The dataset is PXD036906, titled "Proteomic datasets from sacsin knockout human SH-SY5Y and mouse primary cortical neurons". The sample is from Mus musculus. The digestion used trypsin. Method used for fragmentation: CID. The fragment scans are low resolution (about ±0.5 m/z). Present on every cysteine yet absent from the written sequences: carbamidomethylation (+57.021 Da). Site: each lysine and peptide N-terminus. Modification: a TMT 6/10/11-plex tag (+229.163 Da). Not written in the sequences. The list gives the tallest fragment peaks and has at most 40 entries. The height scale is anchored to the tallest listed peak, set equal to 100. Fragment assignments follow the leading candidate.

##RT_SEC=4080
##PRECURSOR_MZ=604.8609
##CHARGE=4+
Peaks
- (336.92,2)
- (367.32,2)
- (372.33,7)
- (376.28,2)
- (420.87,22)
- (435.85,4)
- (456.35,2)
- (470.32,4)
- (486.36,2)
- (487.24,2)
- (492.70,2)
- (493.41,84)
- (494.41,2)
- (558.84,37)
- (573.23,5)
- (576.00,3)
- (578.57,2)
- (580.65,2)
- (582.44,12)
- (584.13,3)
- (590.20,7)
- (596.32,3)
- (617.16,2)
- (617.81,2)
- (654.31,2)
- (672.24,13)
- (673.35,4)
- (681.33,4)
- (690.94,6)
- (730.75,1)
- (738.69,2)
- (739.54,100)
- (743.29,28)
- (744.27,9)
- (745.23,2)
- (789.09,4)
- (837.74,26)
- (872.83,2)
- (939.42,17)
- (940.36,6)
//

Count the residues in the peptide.
15 residues long.

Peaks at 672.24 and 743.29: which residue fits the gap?
It works out to 71.05, which fits alanine (A) (residue mass 71.04).

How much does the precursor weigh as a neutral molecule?
It is 2415.414 Da, since (m/z − 1.00728) × 4 gives that value.

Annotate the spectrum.
- y1, 376.28
- y3^2, 435.85
- y7^2, 690.94
- y8^2, 739.54
- y8^3, 493.41
- y9^2, 789.09
- y10^2, 837.74
- y10^3, 558.84
- y11^2, 872.83
- y11^3, 582.44
- b3, 573.23
- b4, 672.24
- b5, 743.29
- b6^2, 420.87
- b7, 939.42
- b7^2, 470.32
- b4 iso1, 673.35
- b5 iso1, 744.27
- b7 iso1, 940.36

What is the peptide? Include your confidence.
ETIVAPVPFDFTHKK
Certainty: 0.99

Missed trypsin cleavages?
n = 1; after K14.